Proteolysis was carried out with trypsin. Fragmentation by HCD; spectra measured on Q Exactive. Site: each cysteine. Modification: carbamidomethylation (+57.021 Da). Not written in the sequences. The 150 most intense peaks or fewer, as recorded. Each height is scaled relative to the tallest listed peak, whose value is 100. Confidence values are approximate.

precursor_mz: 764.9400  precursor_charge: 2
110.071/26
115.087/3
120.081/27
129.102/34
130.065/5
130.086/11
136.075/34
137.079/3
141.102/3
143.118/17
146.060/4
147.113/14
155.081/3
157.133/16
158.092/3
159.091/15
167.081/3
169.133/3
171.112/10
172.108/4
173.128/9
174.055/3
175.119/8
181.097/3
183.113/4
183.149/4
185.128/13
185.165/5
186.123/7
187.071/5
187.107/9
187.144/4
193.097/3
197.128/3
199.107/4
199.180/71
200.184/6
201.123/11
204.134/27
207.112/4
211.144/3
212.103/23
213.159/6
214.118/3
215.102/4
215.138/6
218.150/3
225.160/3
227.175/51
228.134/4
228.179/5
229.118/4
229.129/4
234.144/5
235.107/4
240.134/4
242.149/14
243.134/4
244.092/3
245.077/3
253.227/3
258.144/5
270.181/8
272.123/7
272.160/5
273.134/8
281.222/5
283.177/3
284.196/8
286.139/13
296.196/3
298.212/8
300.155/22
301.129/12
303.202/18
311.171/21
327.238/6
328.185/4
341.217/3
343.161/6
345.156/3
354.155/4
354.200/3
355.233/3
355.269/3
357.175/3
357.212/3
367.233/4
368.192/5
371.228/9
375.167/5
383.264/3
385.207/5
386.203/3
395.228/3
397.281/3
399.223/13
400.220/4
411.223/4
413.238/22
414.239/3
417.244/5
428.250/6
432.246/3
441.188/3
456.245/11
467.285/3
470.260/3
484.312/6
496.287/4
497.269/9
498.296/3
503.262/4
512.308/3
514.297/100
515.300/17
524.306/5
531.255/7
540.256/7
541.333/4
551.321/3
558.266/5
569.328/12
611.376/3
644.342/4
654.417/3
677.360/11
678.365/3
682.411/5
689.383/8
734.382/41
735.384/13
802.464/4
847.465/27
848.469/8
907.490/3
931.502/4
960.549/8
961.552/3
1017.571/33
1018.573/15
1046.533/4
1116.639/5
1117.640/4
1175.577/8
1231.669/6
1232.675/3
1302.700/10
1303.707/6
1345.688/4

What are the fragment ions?
- y_1, 147.11
- y_2, 204.13
- y_3, 303.20
- y_4, 417.24
- y_5, 514.30
- y_6, 677.36
- y_7, 734.38
- y_8, 847.47
- y_9, 960.55
- y_10, 1017.57
- y_11, 1116.64
- y_12, 1231.67
- y_13, 1302.70
- b_2, 227.18
- b_3, 298.21
- b_4, 413.24
- b_5, 512.31
- b_6, 569.33
- b_7, 682.41
- y_1-H2O, 129.10
- y_1-NH3, 130.09
- y_2-H2O, 186.12
- y_2-NH3, 187.11
- y_4-NH3, 400.22
- y_5-NH3, 497.27
- b_4-H2O, 395.23
- b_6-H2O, 551.32
- a_2, 199.18
- a_5, 484.31
- a_6, 541.33
- a_7, 654.42
- int(GL-CO), 143.12
- int(LA-CO), 157.13
- int(GL), 171.11
- int(LA), 185.13
- int(AD), 187.07
- int(PN), 212.10
- int(NV), 214.12
- int(DV), 215.10
- int(VGL), 270.18
- int(DVG), 272.12
- int(GLI), 284.20
- int(ADV), 286.14
- int(LAD), 300.16
- int(PNV), 311.17
- int(GLIG), 341.22
- int(ADVG), 343.16
- int(PNVG), 368.19
- int(YPN), 375.17
- int(VGLI), 383.26
- int(DVGL), 385.21
- int(LADV), 399.22
- imm Y, 136.08
- imm Y M+1, 137.08
- a_2 M+1, 200.18
- b_2 M+1, 228.18
- b_4 M+1, 414.24
- y_5 M+1, 515.30
- y_6 M+1, 678.37
- y_7 M+1, 735.38
- y_8 M+1, 848.47
- y_9 M+1, 961.55
- y_10 M+1, 1018.57
- y_11 M+1, 1117.64
- y_12 M+1, 1232.68
- y_13 M+1, 1303.71

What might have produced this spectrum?
LLADVGLIGYPNVGK (0.99)

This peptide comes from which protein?
GTPase Obg (obg, L7VM06, Thermoclostridium stercorarium), residues 157 to 171.

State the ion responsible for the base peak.
m/z 514.297 = y_5; the last 5 residues (PNVGK), charge 1+.

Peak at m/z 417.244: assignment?
m/z 417.244 is identified as y_4, representing the last 4 residues (NVGK), charge 1+.

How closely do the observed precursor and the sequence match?
We calculate m/z 764.9403, so the error is -0.4 ppm.